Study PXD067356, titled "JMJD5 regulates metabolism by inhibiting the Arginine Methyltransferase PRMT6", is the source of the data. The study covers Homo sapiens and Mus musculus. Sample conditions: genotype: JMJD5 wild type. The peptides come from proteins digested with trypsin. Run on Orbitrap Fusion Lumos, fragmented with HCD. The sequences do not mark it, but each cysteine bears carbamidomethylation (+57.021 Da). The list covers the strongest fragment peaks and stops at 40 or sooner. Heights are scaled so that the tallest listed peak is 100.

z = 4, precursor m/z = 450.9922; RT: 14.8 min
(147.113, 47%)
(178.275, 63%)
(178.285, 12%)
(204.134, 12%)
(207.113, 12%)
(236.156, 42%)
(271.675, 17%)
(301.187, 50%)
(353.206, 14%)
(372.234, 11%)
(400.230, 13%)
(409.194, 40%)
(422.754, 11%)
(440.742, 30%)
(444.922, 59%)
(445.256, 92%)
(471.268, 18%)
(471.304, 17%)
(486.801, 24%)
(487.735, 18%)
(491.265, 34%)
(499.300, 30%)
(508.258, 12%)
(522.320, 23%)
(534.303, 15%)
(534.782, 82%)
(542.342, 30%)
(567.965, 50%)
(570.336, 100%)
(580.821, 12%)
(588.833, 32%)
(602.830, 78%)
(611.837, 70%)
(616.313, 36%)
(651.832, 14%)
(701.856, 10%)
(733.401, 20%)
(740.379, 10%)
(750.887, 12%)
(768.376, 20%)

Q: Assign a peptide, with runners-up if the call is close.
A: VSRGVAYSTHRTNAPGK
Posterior probability: 99%

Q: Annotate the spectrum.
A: y1+ = 147.113; y2+ = 204.134; y3+ = 301.187; y8++ = 440.742; y9++ = 491.265; y10++ = 534.782; y11++ = 616.313; y12++ = 651.832; y16+++ = 567.965; b4+ = 400.230; b5+ = 499.300; b6+ = 570.336; b7+ = 733.401; b14++ = 750.887; a4+ = 372.234; a5+ = 471.304; a6+ = 542.342

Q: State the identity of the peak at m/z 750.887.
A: m/z 750.887 is due to b14++, that is, the first 14 residues (VSRGVAYSTHRTNA), charge 2+.